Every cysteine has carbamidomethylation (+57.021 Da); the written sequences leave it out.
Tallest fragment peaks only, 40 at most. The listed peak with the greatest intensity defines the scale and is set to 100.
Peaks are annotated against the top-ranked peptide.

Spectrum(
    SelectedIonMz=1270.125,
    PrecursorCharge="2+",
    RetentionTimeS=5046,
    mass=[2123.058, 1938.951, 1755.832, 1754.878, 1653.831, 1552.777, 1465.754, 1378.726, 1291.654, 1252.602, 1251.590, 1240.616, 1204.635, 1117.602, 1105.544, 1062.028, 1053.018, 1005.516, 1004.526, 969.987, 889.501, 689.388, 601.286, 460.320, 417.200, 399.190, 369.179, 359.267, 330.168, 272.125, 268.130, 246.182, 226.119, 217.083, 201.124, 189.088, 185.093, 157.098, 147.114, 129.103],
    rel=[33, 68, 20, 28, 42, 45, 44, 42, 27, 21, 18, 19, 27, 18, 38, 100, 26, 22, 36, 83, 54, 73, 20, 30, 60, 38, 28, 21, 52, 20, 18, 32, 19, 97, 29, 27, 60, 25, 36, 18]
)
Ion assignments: 147.114 is y1, 246.182 is y2, 359.267 is y3, 460.320 is y4, 689.388 is y6, 889.501 is y8, 1004.526 is y9, 1117.602 is y10, 1204.635 is y11, 1378.726 is y13, 1465.754 is y14, 1552.777 is y15, 1653.831 is y16, 1754.878 is y17, 1938.951 is y19, 969.987 is y19 2+, 2123.058 is y21, 1062.028 is y21 2+, 1105.544 is y22 2+, 217.083 is b2, 330.168 is b3, 417.200 is b4, 601.286 is b6, 129.103 is y1-H2O, 1053.018 is y21-H2O 2+, 399.190 is b4-H2O, 189.088 is a2, 157.098 is int(SP-CO), 185.093 is int(SP), 201.124 is int(LS), 272.125 is int(SPS), 369.179 is int(SPSP)
Leading candidate: SELSPSPSTTSSSSSLDTVNDTLVK
Assignment confidence: 99%
Close rivals: none
Molecular formula: C104H175N27O46; Residues whose order the peaks leave open: S1-E2, P5-S6, P7-S8, T18-V19, N20-D21

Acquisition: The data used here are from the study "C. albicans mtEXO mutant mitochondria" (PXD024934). Species of origin: Candida albicans. Sample conditions: material: isolated mitochondria; extract: FASP trypsin digest. Enzyme used for proteolysis: trypsin. Precursors were fragmented using HCD; instrument: LTQ Orbitrap Elite.